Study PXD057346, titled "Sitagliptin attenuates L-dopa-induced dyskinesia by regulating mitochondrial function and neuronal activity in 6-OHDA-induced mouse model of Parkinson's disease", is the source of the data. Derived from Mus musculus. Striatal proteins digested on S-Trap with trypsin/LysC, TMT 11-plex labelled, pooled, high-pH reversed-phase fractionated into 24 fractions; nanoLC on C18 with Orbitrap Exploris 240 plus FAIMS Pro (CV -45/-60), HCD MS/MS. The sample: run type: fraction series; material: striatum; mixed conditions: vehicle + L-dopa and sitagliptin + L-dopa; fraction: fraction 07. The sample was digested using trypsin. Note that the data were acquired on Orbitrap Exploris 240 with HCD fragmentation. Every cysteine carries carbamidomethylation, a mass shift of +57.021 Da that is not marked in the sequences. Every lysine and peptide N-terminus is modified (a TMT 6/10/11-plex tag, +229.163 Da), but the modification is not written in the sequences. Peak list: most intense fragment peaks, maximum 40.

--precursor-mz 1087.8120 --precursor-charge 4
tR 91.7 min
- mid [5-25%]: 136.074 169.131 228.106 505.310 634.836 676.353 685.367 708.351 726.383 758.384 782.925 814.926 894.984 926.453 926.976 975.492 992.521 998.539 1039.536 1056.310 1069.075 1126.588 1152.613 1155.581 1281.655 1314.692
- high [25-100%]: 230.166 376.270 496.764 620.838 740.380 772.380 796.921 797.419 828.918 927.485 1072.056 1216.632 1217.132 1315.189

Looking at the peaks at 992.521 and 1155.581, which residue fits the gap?
Taking the difference yields 163.060, in agreement with tyrosine (Y), residue mass 163.063.

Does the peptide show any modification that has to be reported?
The answer is yes: oxidation on M9 and oxidation on M15.

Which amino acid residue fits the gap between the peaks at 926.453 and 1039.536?
A gap of 113.083 fits leucine or isoleucine (L/I), residue mass 113.084.

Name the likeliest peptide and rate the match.
YTQRVDYIM[Oxidation]QLPVPM[Oxidation]DAALNKEELLEYEEK, very strong

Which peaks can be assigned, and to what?
y4+ (797.419), b10++ (772.380), b11++ (828.918), whole tag (230.166), b6++ (496.764), y1+ (376.270), y14++ (1069.075), b9++ (708.351), y6+ (1039.536), y2+ (505.310), b8++ (634.836), b6+ (992.521), y7+ (1152.613), y8+ (1281.655), y5+ (926.453), b7+ (1155.581), y15++ (1126.588), b6-NH3+ (975.492), b13++ (926.976), imm. Y (136.074)

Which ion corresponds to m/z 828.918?
That peak, m/z 828.918, is b11++: the first 11 residues (YTQRVDYIMQL), charge 2+.

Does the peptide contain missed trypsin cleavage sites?
The chain stayed uncut after R4 and K21, which makes 2.

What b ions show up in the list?
b6, b7, b8, b9, b10, b11 and b13.

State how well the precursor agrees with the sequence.
Calculated m/z: 1087.8230; error: -10.1 ppm.